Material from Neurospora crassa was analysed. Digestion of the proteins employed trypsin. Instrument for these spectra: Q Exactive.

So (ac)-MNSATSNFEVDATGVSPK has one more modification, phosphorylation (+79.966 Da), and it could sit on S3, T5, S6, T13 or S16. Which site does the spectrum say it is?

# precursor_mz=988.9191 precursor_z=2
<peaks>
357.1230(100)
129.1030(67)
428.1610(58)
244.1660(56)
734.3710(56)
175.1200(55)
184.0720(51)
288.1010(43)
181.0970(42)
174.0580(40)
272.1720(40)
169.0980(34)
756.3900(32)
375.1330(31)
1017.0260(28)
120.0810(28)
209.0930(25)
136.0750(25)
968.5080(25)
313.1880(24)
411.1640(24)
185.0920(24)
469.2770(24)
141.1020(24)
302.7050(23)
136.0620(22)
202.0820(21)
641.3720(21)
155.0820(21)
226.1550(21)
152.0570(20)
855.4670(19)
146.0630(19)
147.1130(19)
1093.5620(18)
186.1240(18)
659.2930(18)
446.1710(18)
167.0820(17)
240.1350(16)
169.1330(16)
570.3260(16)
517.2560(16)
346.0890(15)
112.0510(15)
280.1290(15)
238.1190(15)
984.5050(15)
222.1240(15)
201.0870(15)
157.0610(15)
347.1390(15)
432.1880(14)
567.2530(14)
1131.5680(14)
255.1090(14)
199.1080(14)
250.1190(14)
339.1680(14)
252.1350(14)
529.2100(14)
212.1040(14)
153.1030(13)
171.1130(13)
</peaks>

The site that agrees with y3 at 411.1640 and y5 at 567.2530 is S16 and not T13. The modification must be on S16, not on S6, to fit y3 at 411.1640 and y5 at 567.2530. Checked against y3 at 411.1640 and y5 at 567.2530: S16 fits, no fit for T5. The modified residue is S16: (ac)-MNSATSNFEVDATGVS(ph)PK.

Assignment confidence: very strong, 99%
Interpreted peaks: F immonium 120.0810; y1-H2O 129.1030; a1 146.0630; y1 147.1130; b1 174.0580; y2-H2O 226.1550; y2 244.1660; b2 288.1010; y3-H3PO4 313.1880; a3 347.1390; b3-H2O 357.1230; b3 375.1330; y3 411.1640; b4-H2O 428.1610; b4 446.1710; y5-H3PO4 469.2770; b5-H2O 529.2100; y5 567.2530; y6-H3PO4 570.3260; y8-H3PO4 756.3900; y10-H3PO4 984.5050; y11-H3PO4 1131.5680